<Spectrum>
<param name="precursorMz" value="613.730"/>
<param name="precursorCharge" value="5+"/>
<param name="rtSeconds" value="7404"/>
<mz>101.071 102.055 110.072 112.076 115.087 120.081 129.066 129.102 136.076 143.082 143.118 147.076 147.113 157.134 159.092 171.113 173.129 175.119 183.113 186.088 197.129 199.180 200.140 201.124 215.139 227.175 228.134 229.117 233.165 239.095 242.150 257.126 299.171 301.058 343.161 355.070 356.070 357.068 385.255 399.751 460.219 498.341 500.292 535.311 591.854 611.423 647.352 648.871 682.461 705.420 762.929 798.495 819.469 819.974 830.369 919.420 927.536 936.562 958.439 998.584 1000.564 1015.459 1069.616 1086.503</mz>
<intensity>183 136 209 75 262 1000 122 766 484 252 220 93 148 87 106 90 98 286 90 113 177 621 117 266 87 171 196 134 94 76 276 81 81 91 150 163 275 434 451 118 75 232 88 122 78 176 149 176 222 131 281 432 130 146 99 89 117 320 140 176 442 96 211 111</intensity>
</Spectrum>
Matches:
1. AAVAGEDGRMIAGQ[+0.9840]VLDINLAAEPKVNRGK [likely, 80%]
2. AAVAGEDGRMIAGQVLDINLAAEPKVNRGK via the M+1 peak [unlikely, 10%]
Either deamidation, or the instrument picked a heavier isotope.
Protein: Heterogeneous nuclear ribonucleoproteins C1/C2 (HNRNPC, P07910)
Location: 65-94
Observed mass: 3063.614 Da
Identified fragments under the best match: y1-H2O at 129.102; y7 at 798.495; y14(2+) at 762.929; b3 at 242.150; a2 at 115.087; b2 at 143.082; y10 at 1069.616; internal VAG at 228.134; y12(2+) at 648.871; y9 at 998.584; internal DIN at 343.161; y1 at 147.113; y15(2+) iso1 at 819.974; b10 at 958.439; immonium E at 102.055; y13(2+) at 705.420; y15(2+) at 819.469; y10(2+) at 535.311; y7(2+) at 399.751; y8 at 927.536; internal NLA at 299.171; y11(2+) at 591.854

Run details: The biological material was derived from Homo sapiens. Sample details: material: peripheral blood mononuclear cells; treatment: inflammatory stimulation plus dexamethasone; extract: nuclear proteins; method: Q Exactive LC-MS/MS. Protease: trypsin. Peptide fragmentation: HCD.